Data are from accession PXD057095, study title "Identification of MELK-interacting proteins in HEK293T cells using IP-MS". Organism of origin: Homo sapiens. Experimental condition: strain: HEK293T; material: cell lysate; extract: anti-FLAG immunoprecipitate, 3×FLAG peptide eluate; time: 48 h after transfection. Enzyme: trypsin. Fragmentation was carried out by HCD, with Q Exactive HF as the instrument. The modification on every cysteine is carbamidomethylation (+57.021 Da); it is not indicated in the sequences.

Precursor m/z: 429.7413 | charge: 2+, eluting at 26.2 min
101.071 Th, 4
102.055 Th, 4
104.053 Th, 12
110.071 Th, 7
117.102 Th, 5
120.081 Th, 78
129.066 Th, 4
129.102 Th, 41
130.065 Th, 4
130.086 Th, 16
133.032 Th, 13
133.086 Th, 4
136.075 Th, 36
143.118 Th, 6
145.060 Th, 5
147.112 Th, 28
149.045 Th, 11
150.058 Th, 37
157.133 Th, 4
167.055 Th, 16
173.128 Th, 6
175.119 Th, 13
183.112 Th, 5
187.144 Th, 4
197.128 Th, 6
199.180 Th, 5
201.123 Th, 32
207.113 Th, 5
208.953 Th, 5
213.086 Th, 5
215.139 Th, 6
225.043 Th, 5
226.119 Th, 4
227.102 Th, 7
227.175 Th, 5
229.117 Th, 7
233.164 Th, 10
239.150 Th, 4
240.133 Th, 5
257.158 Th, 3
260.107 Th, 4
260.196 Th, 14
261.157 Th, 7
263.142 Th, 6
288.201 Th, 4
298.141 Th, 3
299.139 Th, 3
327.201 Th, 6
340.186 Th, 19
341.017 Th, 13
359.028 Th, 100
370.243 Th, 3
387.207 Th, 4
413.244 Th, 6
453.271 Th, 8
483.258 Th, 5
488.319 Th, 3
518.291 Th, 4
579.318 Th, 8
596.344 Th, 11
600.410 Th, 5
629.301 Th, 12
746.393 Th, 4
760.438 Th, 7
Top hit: KQPELLM
Confidence: 45%
Next best: none
Precursor neutral mass: 857.468 Da
Annotated peaks:
150.058  y1 +M
263.142  y2 +L
257.158  b2 +KQ
483.258  b4 +PE
596.344  b5 +L
239.150  b2-H2O
240.133  b2-NH3
579.318  b5-NH3
101.071  imm Q
102.055  imm E
104.053  imm M